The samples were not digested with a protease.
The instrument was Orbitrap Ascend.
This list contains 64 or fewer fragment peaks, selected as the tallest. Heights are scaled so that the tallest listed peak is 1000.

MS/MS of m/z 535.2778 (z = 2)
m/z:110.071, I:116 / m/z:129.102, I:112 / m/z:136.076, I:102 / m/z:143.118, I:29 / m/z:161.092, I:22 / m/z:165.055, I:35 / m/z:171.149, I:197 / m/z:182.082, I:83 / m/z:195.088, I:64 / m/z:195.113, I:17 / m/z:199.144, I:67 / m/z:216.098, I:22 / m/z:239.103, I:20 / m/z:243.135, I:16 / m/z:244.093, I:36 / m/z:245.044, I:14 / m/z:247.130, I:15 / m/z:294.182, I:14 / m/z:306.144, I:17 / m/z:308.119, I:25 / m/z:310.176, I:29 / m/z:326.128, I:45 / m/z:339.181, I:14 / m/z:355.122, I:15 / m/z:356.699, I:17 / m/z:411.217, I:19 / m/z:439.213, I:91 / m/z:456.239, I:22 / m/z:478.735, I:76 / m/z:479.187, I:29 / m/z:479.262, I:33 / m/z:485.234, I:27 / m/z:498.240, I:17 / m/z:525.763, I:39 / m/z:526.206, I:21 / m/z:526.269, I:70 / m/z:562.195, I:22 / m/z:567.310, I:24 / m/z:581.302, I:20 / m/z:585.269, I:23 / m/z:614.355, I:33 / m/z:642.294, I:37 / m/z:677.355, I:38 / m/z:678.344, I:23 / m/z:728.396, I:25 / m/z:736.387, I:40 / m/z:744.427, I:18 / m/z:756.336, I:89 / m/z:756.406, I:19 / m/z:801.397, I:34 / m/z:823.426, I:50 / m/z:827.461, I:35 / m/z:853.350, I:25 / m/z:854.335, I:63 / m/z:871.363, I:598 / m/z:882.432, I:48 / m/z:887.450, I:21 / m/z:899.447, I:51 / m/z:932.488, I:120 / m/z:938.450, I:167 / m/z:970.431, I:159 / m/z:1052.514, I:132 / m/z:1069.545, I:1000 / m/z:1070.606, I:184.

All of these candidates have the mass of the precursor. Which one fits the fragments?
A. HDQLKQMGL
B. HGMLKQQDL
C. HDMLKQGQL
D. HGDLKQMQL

The peptide is HGMLKQQDL (B). Ion types: b and y; matched: 2 for A, 9 for B, 2 for C and 3 for D.

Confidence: confident
Peaks accounted for: imm H at 110.071, b2+ at 195.088, y2+ at 247.130, b3-H2O+ at 308.119, b3+ at 326.128, b6-H2O++ at 339.181, a4+ at 411.217, b4+ at 439.213, y4-H2O+ at 485.234, precursor-H2O++ at 526.269, b5+ at 567.310, b6-H2O+ at 677.355, b6-NH3+ at 678.344, y6+ at 744.427, b7+ at 823.426, y8+ at 932.488, b8+ at 938.450, precursor+ at 1069.545